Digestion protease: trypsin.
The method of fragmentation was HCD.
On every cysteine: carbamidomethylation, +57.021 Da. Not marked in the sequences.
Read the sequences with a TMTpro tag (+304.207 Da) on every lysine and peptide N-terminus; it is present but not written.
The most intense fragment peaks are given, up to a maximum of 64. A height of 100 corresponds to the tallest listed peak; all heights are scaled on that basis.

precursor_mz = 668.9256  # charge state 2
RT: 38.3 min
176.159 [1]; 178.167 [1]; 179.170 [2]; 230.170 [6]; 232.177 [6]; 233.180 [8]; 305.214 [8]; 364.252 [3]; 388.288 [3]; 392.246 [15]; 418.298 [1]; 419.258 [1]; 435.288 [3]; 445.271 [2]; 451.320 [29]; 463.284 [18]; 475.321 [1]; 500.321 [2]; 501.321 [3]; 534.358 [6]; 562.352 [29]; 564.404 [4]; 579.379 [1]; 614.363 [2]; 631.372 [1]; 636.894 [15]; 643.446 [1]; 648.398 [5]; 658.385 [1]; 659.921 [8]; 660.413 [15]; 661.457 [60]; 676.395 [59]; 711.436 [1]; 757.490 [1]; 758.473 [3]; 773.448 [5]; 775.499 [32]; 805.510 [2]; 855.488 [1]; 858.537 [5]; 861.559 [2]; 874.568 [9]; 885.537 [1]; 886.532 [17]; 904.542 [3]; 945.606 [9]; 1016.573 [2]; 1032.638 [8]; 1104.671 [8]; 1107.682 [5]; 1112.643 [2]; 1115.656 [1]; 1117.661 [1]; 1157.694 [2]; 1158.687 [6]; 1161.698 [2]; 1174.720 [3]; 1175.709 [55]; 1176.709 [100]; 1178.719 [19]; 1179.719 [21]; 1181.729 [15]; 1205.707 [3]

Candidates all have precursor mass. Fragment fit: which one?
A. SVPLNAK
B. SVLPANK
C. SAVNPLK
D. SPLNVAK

Candidate C: SAVNPLK. Matched fragment ions of the b and y series: 4 for A, 4 for B, 12 for C and 4 for D.

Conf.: 99%
Matched peaks: 305.214 cleaved tag; 364.252 a1; 392.246 b1; 435.288 a2; 445.271 b2-H2O; 451.320 y1; 463.284 b2; 534.358 a3; 562.352 b3; 564.404 y2; 643.446 y3-H2O; 648.398 a4; 658.385 b4-H2O; 659.921 precursor-H2O²⁺; 660.413 precursor-NH3²⁺; 661.457 y3; 676.395 b4; 757.490 y4-H2O; 758.473 y4-NH3; 773.448 b5; 775.499 y4; 858.537 a6; 874.568 y5; 886.532 b6; 945.606 y6